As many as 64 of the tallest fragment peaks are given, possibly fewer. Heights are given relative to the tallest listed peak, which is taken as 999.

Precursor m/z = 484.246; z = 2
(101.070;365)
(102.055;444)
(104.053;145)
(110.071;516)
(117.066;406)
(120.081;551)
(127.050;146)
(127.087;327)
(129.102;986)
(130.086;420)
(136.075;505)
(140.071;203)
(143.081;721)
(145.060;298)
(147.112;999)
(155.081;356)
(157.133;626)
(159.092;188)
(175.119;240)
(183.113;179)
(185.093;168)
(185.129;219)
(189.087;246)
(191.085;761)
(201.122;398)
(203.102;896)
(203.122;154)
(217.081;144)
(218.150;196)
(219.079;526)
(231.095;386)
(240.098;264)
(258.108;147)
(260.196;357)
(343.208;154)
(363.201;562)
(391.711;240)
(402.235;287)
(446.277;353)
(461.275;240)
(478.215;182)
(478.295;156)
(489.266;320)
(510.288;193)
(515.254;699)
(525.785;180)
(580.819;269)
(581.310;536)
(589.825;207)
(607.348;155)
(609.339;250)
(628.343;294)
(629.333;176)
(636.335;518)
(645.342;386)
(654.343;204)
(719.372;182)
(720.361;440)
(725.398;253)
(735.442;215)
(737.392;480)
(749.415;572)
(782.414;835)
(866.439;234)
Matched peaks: 147.112 [y1+] | 260.196 [y2+] | 446.277 [y3+] | 609.339 [y4+] | 737.392 [y5+] | 866.439 [y6+] | 231.095 [b2+] | 129.102 [y1-H2O+] | 130.086 [y1-NH3+] | 720.361 [y5-NH3+] | 203.102 [a2+] | 101.070 [Imm-Q] | 102.055 [Imm-E] | 136.075 [Imm-Y] | 159.092 [Imm-W]
Candidate: TEQYWLK (99%)
PTMs: none
Protein: Kelch domain containing 4 (Klhdc4, G3GRV0)
Residues: 544-550
Protein's organism: Cricetulus griseus
Observed mass: 966.477 Da

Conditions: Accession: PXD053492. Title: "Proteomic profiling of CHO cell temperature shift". Taxonomy: Cricetulus griseus. Experimental condition: strain: CHO-K1 (monoclonal antibody producing); material: cells; medium: SFM-II; treatment: 37 °C (no shift). Proteolysis: trypsin. MS2 spectra: HCD, acquired on Orbitrap Eclipse.